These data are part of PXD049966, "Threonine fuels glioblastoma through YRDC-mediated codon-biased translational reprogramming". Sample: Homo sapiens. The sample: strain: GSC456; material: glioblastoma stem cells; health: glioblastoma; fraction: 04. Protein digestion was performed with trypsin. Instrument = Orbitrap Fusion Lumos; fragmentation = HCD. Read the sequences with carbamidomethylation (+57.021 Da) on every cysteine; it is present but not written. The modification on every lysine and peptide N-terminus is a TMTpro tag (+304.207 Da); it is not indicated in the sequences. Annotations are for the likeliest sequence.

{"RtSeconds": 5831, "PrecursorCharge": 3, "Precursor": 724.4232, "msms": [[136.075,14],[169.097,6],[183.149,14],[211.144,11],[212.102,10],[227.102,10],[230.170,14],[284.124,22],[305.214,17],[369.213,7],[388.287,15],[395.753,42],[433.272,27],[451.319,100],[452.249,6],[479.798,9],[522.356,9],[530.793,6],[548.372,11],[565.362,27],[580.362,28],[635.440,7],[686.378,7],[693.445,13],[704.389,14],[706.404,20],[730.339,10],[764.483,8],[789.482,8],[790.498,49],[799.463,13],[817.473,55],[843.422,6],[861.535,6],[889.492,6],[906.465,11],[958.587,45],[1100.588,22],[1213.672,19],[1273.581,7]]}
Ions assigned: y1 +K (451.32), y2 +E (580.36), y3 +L (693.45), y4 +P (790.50), y4++ (395.75), y5 +A (861.54), y6 +P (958.59), y6++ (479.80), b1 +Q (433.27), b4 +PSS (704.39), b5 +L (817.47), b8 +PEG (1100.59), b9 +L (1213.67), b4-H2O (686.38), b5-H2O (799.46), a5 (789.48), int(PA) (169.10), int(LP-CO) (183.15), int(LP) (211.14), int(PE) (227.10), int(PEG) (284.12), tag ion (305.21)
Assignment: QPSSLPEGLPAPLEK
Match probability: 0.99
Mods: only the fixed ones
Theoretical neutral mass: 2170.2495 Da
Share of listed intensity explained: 74%
Bonds covered: 10 of 14
Protein: Ubinuclein-1 (UBN1, Q9NPG3)
Position in protein: 349-363